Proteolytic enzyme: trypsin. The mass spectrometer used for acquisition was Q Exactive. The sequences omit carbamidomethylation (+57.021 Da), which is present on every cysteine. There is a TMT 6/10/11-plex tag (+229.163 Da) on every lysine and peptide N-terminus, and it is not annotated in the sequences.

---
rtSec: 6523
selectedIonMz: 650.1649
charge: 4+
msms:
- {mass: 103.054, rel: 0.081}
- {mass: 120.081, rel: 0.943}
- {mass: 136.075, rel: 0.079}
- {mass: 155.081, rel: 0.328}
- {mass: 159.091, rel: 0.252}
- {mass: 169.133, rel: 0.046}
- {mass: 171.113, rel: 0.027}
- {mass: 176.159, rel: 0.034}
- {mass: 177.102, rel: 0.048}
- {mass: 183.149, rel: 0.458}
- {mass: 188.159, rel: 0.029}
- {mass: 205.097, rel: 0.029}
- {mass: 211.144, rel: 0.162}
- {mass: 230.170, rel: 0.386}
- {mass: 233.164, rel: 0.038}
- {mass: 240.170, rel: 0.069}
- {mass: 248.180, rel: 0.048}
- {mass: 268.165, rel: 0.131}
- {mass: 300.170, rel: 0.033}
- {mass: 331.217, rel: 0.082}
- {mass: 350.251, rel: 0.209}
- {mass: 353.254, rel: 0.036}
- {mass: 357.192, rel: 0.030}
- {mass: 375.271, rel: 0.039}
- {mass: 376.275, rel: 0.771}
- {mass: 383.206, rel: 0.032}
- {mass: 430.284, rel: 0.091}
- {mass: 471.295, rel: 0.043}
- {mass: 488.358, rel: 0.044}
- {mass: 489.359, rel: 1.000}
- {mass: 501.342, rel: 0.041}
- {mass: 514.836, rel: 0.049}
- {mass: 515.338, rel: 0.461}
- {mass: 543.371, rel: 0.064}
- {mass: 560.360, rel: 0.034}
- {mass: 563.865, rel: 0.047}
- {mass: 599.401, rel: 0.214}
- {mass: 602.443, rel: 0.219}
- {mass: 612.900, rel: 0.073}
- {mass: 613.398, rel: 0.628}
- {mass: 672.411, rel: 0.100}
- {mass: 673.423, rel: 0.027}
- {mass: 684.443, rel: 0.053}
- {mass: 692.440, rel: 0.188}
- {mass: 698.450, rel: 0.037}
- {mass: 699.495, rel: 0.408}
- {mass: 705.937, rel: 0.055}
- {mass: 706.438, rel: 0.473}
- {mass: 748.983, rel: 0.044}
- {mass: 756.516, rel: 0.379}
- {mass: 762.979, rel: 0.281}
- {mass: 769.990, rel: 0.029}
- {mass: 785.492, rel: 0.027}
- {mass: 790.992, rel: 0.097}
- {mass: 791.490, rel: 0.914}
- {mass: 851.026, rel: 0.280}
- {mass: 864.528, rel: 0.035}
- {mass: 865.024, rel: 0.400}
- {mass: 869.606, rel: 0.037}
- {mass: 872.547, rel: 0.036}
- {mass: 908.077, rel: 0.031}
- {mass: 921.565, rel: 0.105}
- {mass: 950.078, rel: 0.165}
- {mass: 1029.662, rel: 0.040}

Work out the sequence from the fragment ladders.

The 4+ precursor ion, m/z 650.1649, has neutral mass 2596.630 Da.

In the y series, reading runs from the C-terminus and begins at water plus a proton (19.018):
y1 376.275: +357.257 = K(+229.16)
y2 489.359: +113.084 = L/I
y3 602.443: +113.084 = L/I
y4 699.495: +97.052 = P
y5 756.516: +57.021 = G
y6 869.606: +113.090 = L/I
Gap from the last y ion to MH+: 1728.03 = residues left unassigned

b series, read from the N-terminus, beginning at a proton (1.007):
b1 331.217: +330.210 = T with the terminal +229.16
b2 430.284: +99.067 = V
b3 543.371: +113.087 = L/I
b4 672.411: +129.040 = E
b5 1029.662: +357.251 = K(+229.16)

Joining the ladders at b 1029.662 and y 869.606: 699.38 = residues left unassigned

Partial sequence: TVLEK<699.38>LGPLLK. Each L may be isoleucine.

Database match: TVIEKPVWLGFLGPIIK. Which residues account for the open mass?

PVWLGF weighs 699.374, for the gap of 699.38.
Whole peptide: calculated 2596.633 Da, measured 2596.630.

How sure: very high, 99%
Fragment assignments: y1+ +K 376.275, y2+ +I 489.359, y3+ +I 602.443, y4+ +P 699.495, y4++ 350.251, y5+ +G 756.516, y6+ +L 869.606, b1+ +T 331.217, b2+ +V 430.284, b3+ +I 543.371, b4+ +E 672.411, b5+ +K 1029.662, b5++ 515.338, b6++ +P 563.865, b7++ +V 613.398, b8++ +W 706.438, b9++ +L 762.979, b10++ +G 791.490, b11++ +F 865.024, b12++ +L 921.565, b13++ +G 950.078, GP internal 155.081, LG internal 171.113, GF-CO internal 177.102, PI-CO internal 183.149, GF internal 205.097, PI internal 211.144, LGP internal 268.165, WL internal 300.170, WLG internal 357.192, PVW internal 383.206, immonium F 120.081, immonium W 159.091, whole tag 230.170